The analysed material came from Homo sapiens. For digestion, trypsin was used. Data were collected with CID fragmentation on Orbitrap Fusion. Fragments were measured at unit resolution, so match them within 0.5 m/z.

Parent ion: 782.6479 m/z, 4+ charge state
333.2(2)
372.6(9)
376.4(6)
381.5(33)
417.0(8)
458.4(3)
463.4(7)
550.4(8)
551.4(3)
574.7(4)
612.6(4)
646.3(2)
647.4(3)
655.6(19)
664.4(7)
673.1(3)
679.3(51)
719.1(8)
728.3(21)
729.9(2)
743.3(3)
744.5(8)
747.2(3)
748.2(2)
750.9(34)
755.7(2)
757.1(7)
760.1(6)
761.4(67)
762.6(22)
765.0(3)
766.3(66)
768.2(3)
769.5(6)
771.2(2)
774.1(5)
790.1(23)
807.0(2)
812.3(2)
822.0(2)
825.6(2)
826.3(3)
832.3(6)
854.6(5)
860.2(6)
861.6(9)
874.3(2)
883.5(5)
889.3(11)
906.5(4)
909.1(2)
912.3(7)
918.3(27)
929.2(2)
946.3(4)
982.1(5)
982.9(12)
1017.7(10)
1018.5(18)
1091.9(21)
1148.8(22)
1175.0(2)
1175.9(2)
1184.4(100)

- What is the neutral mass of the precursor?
  3126.562 Da, found by subtracting 1.00728 from the m/z and multiplying the difference by 4.

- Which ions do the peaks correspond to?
  1184.4 = b19++, 761.4 = y5, 766.3 = b18+++, 679.3 = b16+++, 381.5 = y5++, 918.3 = b14++ or b23+++, 1148.8 = b18++, 1091.9 = b17++, 728.3 = b17+++, 655.6 = b15+++, 1018.5 = b16++, 982.9 = b15++, 889.3 = b22+++, 861.6 = b13++, 550.4 = y3, 417.0 = y6++, 664.4 = y4, 463.4 = y2, 376.4 = y1, 458.4 = b2, 551.4 = y3 isotope, 646.3 = y4-H2O

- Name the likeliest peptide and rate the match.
  (+229.16)-LDGQTPHEEREEAIEAFNAPNSSK(+229.16)
Estimated probability: 99%